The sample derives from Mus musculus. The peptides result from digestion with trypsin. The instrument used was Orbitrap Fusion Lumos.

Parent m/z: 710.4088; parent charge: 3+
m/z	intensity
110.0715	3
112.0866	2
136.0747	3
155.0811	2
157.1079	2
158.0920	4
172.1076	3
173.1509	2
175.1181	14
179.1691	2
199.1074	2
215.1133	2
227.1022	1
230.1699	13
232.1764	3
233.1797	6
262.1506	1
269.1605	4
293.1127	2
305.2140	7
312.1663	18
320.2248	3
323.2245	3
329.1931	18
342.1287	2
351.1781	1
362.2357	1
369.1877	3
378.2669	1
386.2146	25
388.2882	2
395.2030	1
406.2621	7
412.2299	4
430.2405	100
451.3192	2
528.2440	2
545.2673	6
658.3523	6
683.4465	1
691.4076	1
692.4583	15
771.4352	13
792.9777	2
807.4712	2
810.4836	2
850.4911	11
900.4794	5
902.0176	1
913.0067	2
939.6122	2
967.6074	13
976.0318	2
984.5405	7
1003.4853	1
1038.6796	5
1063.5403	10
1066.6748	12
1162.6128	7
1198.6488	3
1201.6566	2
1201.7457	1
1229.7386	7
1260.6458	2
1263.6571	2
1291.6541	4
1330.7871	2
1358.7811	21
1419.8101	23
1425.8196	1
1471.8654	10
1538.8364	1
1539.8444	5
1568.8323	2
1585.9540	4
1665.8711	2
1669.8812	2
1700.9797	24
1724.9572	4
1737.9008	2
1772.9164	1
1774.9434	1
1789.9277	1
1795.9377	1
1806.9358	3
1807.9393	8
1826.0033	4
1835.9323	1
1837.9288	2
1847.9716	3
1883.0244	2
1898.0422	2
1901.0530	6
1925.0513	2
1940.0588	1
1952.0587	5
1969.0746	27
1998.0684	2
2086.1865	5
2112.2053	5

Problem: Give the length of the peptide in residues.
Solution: 13 amino acid residues.

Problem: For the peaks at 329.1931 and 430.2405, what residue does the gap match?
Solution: Spacing 101.0474 -> threonine (T), residue mass 101.0477.

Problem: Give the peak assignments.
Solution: y1 +R 175.1181, y3 +PG 329.1931, y4 +T 430.2405, y5 +D 545.2673, y6 +L 658.3523, y7 +L 771.4352, y8 +E 900.4794, y9 +Y 1063.5403, y10 +V 1162.6128, y11 +E 1291.6541, b1 +[+304.2071]-T 406.2621, b3 +K[+304.2071]E 967.6074, b4 +V 1066.6748, b5 +Y 1229.7386, b6 +E 1358.7811, b7 +L 1471.8654, b8++ +L 792.9777, b9++ +D 850.4911, y1-H2O 157.1079, y1-NH3 158.0920, y2-NH3 215.1133, y3-NH3 312.1663, y4-H2O 412.2299, y5-NH3 528.2440, a1 378.2669, a3 939.6122, a4 1038.6796, a5 1201.7457, a6 1330.7871, PG internal 155.0811, TP internal 199.1074, YE internal 293.1127, imm R-NH3 112.0866, imm Y 136.0747, whole tag 305.2140

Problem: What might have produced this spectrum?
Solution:
1) [+304.2071]-TK[+304.2071]EVYELLDTPGR 99%

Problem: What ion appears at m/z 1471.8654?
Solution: The identity of the m/z 1471.8654 peak is b7: the first 7 residues (TKEVYEL), charge 1+.

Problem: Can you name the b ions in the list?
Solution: b1, b3, b4, b5, b6, b7, b8 and b9.

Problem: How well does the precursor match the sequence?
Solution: The error is +1.0 ppm, given a calculated m/z of 710.4081.